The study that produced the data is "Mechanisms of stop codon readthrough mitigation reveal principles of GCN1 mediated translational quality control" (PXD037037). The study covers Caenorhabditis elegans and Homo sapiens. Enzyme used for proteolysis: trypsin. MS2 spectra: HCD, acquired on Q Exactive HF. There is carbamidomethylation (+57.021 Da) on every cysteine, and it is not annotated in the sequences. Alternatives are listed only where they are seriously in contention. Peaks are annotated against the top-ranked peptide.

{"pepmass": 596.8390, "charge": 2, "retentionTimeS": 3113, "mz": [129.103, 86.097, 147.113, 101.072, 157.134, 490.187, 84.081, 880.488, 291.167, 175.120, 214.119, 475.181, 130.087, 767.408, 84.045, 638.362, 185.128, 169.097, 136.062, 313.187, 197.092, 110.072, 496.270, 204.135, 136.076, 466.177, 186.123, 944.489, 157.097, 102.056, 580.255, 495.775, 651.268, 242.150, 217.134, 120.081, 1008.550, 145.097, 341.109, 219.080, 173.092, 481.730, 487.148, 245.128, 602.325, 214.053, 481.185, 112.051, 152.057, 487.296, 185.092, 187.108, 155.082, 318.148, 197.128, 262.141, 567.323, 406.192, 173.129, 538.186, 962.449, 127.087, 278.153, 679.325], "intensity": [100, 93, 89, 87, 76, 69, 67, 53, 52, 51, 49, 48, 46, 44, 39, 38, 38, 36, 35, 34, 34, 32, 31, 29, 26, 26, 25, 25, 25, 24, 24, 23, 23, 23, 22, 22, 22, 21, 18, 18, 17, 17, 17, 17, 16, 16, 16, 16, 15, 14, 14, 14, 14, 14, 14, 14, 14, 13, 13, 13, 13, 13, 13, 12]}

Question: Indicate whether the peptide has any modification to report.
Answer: No reportable modification.

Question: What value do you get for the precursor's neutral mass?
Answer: In daltons, 1191.663, from (m/z − 1.00728) × 2.

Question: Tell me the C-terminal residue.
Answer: Lysine, K.

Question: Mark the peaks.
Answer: 84.045 imm E-H2O, 84.081 imm K-NH3, 86.097 imm L/I, 101.072 imm Q, 102.056 imm E, 129.103 y1-H2O, 130.087 y1-NH3, 136.076 imm Y, 147.113 y1, 157.134 a2, 185.128 b2, 313.187 b3, 495.775 y8-H2O++, 496.270 y8-NH3++, 567.323 y4, 638.362 y5, 767.408 y6, 880.488 y7, 1008.550 y8

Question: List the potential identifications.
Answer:
1. ALQLEATYRK (near certain, 99%)

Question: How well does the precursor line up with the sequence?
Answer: theoretical_mz=596.8379; error=+1.9 ppm.

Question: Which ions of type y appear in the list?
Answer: y1, y4, y5, y6, y7 and y8.

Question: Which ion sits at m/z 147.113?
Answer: m/z 147.113 is labelled y1, which refers to the last residue (K), charge 1+.

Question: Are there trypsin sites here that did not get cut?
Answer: The peptide has 1, after R9.